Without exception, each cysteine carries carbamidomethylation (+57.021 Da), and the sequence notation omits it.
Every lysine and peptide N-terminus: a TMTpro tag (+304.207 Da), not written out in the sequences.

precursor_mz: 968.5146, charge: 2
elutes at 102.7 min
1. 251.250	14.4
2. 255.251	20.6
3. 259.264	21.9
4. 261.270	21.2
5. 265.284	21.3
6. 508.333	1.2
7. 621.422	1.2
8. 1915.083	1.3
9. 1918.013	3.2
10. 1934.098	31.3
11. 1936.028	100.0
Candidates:
  VCSYCNNILGK (prob. 60%)
Annotation:
1. 251.250	14.4 (unknown)
2. 255.251	20.6 (unknown)
3. 259.264	21.9 (unknown)
4. 261.270	21.2 (unknown)
5. 265.284	21.3 (unknown)
6. 508.333	1.2 (y2+)
7. 621.422	1.2 (y3+)
8. 1915.083	1.3 (unknown)
9. 1918.013	3.2 (unknown)
10. 1934.098	31.3 (unknown)
11. 1936.028	100.0 (precursor+)

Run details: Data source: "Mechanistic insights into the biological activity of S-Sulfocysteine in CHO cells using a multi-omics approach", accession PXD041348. Organism: Cricetulus griseus. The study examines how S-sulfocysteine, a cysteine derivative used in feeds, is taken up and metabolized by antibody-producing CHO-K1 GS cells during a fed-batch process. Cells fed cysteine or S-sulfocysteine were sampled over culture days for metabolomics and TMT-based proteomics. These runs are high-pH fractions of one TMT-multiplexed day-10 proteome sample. Experimental condition: run type: fraction series; strain: CHO-K1 GS; material: cells; extract: tryptic peptides, high pH reversed-phase fraction; fraction: fraction 4. Enzymatic digestion was performed using trypsin. MS/MS acquired on timsTOF Pro.